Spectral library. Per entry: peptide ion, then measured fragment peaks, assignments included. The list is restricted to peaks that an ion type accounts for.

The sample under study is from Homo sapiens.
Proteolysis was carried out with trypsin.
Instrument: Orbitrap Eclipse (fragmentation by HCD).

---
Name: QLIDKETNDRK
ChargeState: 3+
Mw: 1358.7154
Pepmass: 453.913
mz: [129.103, 447.910, 503.253, 633.333, 559.795, 762.376, 445.739, 214.156, 224.140, 102.056, 303.215, 532.285, 101.072, 452.251, 244.130, 494.248, 147.113, 418.243, 550.790, 317.169, 152.111, 437.226, 130.087, 494.742, 372.686, 337.224, 355.197, 225.124, 744.364, 607.813, 373.532, 1005.498, 607.315, 229.119, 112.088]
I: [9999, 7812, 4936, 4023, 4011, 3537, 3261, 2746, 2605, 2502, 2386, 2337, 1916, 1727, 1533, 1323, 1210, 1069, 1037, 1037, 1027, 947, 937, 936, 926, 877, 832, 829, 820, 754, 749, 734, 731, 691, 647]
ion: ["y1-H2O", "p-H2O+++", "y8++", "y5", "y9++", "y6", "y7++", "a2", "b2-H2O", "imm E", "y2", "y4", "a1", "b4-H2O", "int DK", "y8-H2O++", "y1", "y3", "y9-H2O++", "y5++", "y2++", "y7-NH3++", "y1-NH3", "y8-NH3++", "y6-H2O++", "b3-H2O", "b6-H2O++", "b2-NH3", "y6-H2O", "b10++ M+1", "y9+++", "y8", "b10++", "int ID", "imm R-NH3"]
Confidence: 99%